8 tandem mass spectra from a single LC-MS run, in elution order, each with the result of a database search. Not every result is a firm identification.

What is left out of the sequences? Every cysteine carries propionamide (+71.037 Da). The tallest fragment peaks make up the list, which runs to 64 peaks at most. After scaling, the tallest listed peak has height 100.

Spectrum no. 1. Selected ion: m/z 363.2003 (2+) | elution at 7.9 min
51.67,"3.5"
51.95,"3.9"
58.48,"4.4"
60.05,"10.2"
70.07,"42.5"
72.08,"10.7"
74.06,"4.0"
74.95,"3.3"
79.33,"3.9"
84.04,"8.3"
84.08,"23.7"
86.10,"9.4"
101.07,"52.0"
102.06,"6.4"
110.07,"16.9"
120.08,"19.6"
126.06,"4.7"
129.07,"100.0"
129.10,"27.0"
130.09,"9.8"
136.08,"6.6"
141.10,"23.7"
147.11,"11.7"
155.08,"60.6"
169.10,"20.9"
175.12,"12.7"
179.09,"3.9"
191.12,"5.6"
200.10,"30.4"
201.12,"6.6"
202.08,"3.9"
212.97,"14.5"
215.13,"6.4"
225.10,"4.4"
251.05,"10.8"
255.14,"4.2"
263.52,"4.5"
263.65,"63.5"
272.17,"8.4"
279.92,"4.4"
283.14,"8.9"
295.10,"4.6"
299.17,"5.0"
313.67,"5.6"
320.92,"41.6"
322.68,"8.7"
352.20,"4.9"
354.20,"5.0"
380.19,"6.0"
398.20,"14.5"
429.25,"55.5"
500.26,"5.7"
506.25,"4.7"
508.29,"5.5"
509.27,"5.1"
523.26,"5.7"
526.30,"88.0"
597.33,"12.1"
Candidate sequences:
1. GAAPPGQK (uncertain)
Fragment annotation: 70.07 -> imm(P), 84.04 -> imm(Q-NH3), 84.08 -> imm(K-NH3), 101.07 -> a2, 129.07 -> b2, 129.10 -> y1-H2O, 130.09 -> y1-NH3, 141.10 -> internal AP-CO, 147.11 -> y1, 155.08 -> internal PG, 169.10 -> internal AP, 200.10 -> b3, 215.13 -> y4^2+, 255.14 -> y5-NH3^2+, 263.65 -> y5^2+, 283.14 -> internal PGQ, 299.17 -> y6^2+, 354.20 -> precursor-H2O^2+, 380.19 -> internal PPGQ, 429.25 -> y4, 509.27 -> y5-NH3, 526.30 -> y5, 597.33 -> y6

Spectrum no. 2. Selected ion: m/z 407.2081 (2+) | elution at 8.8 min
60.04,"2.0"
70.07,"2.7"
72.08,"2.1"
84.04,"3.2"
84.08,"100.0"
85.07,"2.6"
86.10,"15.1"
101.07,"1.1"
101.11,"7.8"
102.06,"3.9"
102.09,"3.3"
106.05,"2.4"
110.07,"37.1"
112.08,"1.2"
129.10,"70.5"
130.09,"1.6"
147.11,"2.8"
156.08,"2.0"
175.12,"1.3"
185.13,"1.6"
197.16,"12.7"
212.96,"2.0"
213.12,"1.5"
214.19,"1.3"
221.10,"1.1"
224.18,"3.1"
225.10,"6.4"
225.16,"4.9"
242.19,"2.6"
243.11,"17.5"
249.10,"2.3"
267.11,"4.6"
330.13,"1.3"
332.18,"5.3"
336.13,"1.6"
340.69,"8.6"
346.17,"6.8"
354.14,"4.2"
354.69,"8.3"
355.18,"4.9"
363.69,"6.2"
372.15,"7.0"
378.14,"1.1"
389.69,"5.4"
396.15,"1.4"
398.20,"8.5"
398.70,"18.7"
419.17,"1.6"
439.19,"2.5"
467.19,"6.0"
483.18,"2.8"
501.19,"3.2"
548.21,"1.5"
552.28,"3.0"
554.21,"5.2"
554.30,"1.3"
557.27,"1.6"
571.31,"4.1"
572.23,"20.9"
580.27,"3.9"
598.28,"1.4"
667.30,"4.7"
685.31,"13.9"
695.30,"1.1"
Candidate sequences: no peptide assigned

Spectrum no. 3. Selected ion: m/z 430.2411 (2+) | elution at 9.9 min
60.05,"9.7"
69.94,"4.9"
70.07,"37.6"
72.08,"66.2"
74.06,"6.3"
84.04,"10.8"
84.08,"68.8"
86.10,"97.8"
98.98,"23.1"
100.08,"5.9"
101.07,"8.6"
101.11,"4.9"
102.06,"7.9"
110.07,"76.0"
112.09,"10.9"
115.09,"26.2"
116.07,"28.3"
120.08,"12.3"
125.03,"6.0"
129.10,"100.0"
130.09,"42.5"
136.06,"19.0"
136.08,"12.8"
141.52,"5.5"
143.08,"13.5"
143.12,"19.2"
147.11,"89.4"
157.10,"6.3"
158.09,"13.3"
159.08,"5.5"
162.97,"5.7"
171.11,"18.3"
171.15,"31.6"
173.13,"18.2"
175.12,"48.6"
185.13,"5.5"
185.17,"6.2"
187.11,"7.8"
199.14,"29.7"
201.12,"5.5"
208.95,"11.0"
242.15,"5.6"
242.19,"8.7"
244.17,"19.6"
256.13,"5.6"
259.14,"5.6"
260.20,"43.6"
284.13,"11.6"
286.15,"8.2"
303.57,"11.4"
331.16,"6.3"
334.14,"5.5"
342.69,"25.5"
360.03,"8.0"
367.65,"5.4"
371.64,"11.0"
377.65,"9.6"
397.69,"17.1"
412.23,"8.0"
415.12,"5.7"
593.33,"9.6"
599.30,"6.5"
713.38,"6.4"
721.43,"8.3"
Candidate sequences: no reliable match

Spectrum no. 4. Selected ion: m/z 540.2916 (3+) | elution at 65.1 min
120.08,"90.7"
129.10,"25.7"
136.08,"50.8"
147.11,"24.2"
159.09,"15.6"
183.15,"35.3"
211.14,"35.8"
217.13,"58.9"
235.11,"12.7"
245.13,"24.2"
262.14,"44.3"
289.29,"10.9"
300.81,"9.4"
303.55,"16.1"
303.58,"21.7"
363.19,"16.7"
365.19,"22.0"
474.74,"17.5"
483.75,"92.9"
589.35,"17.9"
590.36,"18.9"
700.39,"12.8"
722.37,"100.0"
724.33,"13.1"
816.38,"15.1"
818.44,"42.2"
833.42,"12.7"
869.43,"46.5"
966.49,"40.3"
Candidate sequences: none found

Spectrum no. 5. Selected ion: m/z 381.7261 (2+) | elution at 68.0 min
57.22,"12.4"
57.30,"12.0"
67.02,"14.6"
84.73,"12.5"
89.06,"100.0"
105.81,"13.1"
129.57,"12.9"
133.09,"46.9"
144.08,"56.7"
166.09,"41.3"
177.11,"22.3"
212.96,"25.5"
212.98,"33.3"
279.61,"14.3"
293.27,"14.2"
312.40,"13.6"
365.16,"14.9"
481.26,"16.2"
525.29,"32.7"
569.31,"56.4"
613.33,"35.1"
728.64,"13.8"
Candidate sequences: none found

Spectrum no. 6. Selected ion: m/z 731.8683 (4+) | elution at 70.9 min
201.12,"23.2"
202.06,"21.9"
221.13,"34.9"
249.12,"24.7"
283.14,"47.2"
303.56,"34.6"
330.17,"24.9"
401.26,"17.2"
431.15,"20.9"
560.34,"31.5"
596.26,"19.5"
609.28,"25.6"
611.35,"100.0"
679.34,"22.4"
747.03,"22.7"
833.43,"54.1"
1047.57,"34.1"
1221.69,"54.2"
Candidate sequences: not identified

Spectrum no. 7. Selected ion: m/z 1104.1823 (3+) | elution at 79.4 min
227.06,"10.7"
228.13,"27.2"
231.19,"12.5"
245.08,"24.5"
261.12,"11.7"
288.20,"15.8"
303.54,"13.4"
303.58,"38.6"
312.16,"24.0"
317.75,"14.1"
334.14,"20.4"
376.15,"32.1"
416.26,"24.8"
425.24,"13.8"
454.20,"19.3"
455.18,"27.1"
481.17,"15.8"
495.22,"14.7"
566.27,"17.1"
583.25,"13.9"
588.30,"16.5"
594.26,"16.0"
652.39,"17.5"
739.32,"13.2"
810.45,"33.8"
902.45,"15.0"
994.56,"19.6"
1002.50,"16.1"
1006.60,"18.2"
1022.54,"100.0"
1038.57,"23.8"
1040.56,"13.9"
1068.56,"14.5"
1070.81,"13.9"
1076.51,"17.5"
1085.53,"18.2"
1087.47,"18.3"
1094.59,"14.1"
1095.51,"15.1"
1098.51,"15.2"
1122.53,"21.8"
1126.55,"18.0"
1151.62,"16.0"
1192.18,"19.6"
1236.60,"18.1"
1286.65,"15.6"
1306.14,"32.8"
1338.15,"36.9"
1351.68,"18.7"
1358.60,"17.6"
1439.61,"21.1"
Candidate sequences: none found

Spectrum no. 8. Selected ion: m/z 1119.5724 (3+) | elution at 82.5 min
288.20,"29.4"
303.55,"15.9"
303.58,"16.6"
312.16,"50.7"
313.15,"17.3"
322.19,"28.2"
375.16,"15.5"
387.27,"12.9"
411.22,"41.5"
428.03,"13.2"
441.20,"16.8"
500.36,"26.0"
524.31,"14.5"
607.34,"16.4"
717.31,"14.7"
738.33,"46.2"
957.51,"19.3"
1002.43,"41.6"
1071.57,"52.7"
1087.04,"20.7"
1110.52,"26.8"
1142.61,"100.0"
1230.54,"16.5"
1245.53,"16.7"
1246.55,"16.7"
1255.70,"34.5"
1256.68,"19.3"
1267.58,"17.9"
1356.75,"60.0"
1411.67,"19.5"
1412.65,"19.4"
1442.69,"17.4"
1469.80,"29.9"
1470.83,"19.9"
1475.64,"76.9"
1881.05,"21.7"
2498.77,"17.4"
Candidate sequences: unknown

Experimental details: The sample originates from Bos taurus. The sample: strain: German Holstein; material: kidney cortex and medulla; medium: total mixed ration, 15% crude protein. For digestion, trypsin was used. The instrument was Q Exactive HF.